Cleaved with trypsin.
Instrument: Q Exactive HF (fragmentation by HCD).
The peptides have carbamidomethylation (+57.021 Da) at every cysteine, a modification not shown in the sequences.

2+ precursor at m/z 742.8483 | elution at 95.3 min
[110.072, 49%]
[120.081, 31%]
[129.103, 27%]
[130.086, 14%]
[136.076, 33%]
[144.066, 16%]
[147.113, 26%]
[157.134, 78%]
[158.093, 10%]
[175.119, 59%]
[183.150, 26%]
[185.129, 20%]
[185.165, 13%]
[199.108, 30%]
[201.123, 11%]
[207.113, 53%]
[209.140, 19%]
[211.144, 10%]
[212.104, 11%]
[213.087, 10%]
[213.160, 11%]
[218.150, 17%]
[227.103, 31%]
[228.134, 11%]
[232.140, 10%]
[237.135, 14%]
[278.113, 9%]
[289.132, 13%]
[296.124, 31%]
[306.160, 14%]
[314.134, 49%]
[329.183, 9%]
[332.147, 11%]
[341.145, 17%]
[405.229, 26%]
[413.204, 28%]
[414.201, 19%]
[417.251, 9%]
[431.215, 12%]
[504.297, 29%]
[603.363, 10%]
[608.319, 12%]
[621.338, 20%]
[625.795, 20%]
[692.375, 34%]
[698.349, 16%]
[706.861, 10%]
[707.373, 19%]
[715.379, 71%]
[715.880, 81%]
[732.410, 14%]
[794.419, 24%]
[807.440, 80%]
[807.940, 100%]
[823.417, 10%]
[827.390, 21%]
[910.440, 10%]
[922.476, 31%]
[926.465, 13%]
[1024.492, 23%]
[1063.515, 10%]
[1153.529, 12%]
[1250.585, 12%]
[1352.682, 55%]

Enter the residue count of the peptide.
The peptide has 14 residues.

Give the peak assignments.
F immonium (120.081), y1-H2O (129.103), y1-NH3 (130.086), y1 (147.113), y2-NH3 (201.123), a2 (207.113), y2 (218.150), y3-NH3 (329.183), y4 (417.251), y6 (621.338), y12 2+ (625.795), y7 (692.375), y8 (823.417), y9 (910.440), y10 (1024.492), y11 (1153.529), y12 (1250.585)

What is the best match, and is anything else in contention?
  SFPENSMAGFAQAK [99%]

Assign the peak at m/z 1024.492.
For m/z 1024.492, the assignment is y10: the last 10 residues (NSMAGFAQAK), charge 1+.